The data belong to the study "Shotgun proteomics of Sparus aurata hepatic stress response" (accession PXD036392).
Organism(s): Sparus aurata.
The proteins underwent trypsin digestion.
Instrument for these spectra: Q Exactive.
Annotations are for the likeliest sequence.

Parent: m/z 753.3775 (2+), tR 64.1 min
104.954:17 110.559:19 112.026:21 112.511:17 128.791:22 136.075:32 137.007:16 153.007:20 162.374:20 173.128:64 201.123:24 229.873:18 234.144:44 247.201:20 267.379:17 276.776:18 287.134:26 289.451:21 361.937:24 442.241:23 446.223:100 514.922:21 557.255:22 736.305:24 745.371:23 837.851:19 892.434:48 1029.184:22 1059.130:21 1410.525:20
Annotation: y2 = 234.144; b3 = 287.134; y4 = 446.223; y5-H2O = 557.255; y7 = 745.371; y8 = 892.434
Candidate: TGQEVVFVAEPDSK (prob. 90%)
Modifications: none
Molecular formula: C66H104N16O24
Monoisotopic mass: 1504.7409 Da
Precursor error: -0.3 ppm
Matched intensity: 33%
Backbone bonds with an ion: 5 of 13
From protein: Dolichyl-diphosphooligosaccharide--protein glycosyltransferase subunit 2 (RPN2, A0A671Z421)
Neutral mass: 1504.740 Da
Order taken from the database: T1-Q3, E4-V6, V8-E10, P11-D12, S13-K14